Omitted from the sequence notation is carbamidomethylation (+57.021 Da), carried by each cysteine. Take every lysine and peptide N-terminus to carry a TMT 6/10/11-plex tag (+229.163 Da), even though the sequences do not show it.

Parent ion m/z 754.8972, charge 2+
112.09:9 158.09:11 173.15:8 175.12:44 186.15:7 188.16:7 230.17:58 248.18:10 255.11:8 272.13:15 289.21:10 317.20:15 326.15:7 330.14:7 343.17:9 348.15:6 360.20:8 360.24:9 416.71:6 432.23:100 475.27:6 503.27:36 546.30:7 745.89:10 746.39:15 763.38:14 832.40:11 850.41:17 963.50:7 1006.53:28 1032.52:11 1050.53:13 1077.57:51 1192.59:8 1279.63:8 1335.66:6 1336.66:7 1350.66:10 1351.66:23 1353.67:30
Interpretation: SDAPYSLSVANR [0.99]
Modified residues: only the fixed ones
Molecular formula: C62[13C]4H106N17[15N]O22
Calculated monoisotopic mass: 1507.7834 Da
Explained intensity: 78%
Backbone bonds with an ion: 9 of 11
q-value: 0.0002
Species: Oreochromis niloticus
Precursor neutral mass: 1507.780 Da
Residues the ladder does not order: P4-Y5, A10-N11
Fragment matches: 175.12 = y_1; 360.20 = y_3; 546.30 = y_5; 1006.53 = y_9; 1077.57 = y_10; 1192.59 = y_11; 317.20 = b_1; 432.23 = b_2; 503.27 = b_3; 763.38 = b_5; 850.41 = b_6; 963.50 = b_7; 1050.53 = b_8; 158.09 = y_1-NH3; 272.13 = y_2-NH3; 343.17 = y_3-NH3; 832.40 = b_6-H2O; 1032.52 = b_8-H2O; 289.21 = a_1; 475.27 = a_3; 745.89 = prec-H2O++; 330.14 = internal PYS-H2O; 348.15 = internal PYS; 112.09 = Imm-R-NH3; 230.17 = intact tag; 746.39 = prec-H2O++ isotope

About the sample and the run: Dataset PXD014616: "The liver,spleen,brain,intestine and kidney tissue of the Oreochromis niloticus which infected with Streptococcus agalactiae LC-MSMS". Taxon: Oreochromis niloticus niloticus. Conditions of this sample: fraction: 10. Digestion enzyme: trypsin. Note that the data were acquired on Q Exactive with HCD fragmentation.